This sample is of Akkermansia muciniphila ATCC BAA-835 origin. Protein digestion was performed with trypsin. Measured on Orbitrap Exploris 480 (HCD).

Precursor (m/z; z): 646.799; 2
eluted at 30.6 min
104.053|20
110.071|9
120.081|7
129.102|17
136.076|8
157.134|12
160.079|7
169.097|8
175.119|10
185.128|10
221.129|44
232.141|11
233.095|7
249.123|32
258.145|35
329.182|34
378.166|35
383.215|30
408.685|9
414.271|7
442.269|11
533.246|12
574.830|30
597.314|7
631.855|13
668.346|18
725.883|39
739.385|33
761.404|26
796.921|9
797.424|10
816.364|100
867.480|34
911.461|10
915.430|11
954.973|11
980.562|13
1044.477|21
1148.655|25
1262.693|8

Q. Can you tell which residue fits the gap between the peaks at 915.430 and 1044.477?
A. The gap equals 129.047 and corresponds to glutamate (E), which has a residue mass of 129.043.

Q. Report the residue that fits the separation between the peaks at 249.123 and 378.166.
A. The difference is 129.043, which corresponds to glutamate (E), residue mass 129.043.

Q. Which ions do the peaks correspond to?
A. 175.119 y1 +R | 232.141 y2 +G | 533.246 y4 +WD | 816.364 y7 +PAD | 408.685 y7(2+) | 915.430 y8 +V | 1044.477 y9 +E | 249.123 b2 +TF | 378.166 b3 +E | 221.129 a2 | 120.081 immonium F

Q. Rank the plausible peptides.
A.
* TFEVPADWDGR, firm, 99%
Probably mixed in: SGIAIMTSGGDAAGMNPAIKAAVDHAR [z=4] - 258.145 b3 | 329.182 b4 | 383.215 y3 | 442.269 b5 | 597.314 y5 | 668.346 y6 | 739.385 y7 | 867.480 y8 | 980.562 y9 | 1148.655 y11 | 1262.693 y12